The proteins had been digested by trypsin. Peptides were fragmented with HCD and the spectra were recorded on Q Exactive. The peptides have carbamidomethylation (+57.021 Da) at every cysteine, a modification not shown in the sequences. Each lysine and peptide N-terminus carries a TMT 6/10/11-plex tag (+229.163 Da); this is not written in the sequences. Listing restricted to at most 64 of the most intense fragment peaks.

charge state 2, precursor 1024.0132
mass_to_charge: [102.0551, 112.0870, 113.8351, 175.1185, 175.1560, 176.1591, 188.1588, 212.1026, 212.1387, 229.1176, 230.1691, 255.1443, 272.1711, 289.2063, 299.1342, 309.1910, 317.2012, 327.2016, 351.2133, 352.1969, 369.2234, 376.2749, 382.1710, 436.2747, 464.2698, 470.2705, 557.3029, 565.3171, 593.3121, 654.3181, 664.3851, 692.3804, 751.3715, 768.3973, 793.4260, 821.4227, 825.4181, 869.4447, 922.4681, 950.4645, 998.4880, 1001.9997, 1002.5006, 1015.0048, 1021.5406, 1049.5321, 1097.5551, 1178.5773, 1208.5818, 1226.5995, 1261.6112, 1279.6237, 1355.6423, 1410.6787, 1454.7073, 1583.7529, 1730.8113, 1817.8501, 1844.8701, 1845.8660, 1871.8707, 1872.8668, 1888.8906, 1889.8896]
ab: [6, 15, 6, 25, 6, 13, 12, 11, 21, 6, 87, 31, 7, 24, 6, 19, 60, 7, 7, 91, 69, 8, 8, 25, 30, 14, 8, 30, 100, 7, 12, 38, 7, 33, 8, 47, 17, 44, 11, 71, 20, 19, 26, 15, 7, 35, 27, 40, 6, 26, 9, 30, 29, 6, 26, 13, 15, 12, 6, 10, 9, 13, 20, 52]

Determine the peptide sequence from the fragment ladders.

Precursor at m/z 1024.0132 and 2+, hence neutral mass 2046.012 Da.

y series, reading in from the C-terminus, initial value water plus a proton (19.018):
y1 175.1185: +156.1007 = R
y2 272.1711: +97.0526 = P
y3 369.2234: +97.0523 = P
y4 470.2705: +101.0471 = T
y5 557.3029: +87.0324 = S
y7 768.3973: +211.0944 = a gap (could be N + P, in either order)
y8 869.4447: +101.0474 = T
y9 998.4880: +129.0433 = E
y10 1097.5551: +99.0671 = V
y11 1226.5995: +129.0444 = E
y12 1355.6423: +129.0428 = E
y13 1454.7073: +99.0650 = V
y14 1583.7529: +129.0456 = E
y15 1730.8113: +147.0584 = F
Beyond the last y ion, up to the whole peptide (MH+): 316.21 = S with the terminal +229.16

b ions: N-terminus first, starting mass one proton (1.007):
b1 317.2012: +316.1939 = S with the terminal +229.16
b2 464.2698: +147.0686 = F
b3 593.3121: +129.0423 = E
b4 692.3804: +99.0683 = V
b5 821.4227: +129.0423 = E
b6 950.4645: +129.0418 = E
b7 1049.5321: +99.0676 = V
b8 1178.5773: +129.0452 = E
b9 1279.6237: +101.0464 = T

Partial sequence: SFEVEEVET[gap 211.0944]STPPR.

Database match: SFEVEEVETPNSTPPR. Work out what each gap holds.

The gap of 211.0944 is PN, calculated 211.096.
The whole peptide comes to 2046.011 Da, against 2046.012 measured.

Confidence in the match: 99%
Marked peaks: 102.0551 = imm(E) | 112.0870 = imm(R-NH3) | 175.1185 = y1 | 212.1026 = int PN | 229.1176 = int EV | 230.1691 = whole tag | 255.1443 = y2-NH3 | 272.1711 = y2 | 289.2063 = a1 | 299.1342 = int PNS | 317.2012 = b1 | 351.2133 = y3-H2O | 352.1969 = y3-NH3 | 369.2234 = y3 | 436.2747 = a2 | 464.2698 = b2 | 470.2705 = y4 | 557.3029 = y5 | 565.3171 = a3 | 593.3121 = b3 | 654.3181 = y6-NH3 | 664.3851 = a4 | 692.3804 = b4 | 751.3715 = y7-NH3 | 768.3973 = y7 | 793.4260 = a5 | 821.4227 = b5 | 869.4447 = y8 | 922.4681 = a6 | 950.4645 = b6 | 998.4880 = y9 | 1015.0048 = precursor-H2O(2+) | 1021.5406 = a7 | 1049.5321 = b7 | 1097.5551 = y10 | 1178.5773 = b8 | 1208.5818 = y11-H2O | 1226.5995 = y11 | 1261.6112 = b9-H2O | 1279.6237 = b9 | 1355.6423 = y12 | 1454.7073 = y13 | 1583.7529 = y14 | 1730.8113 = y15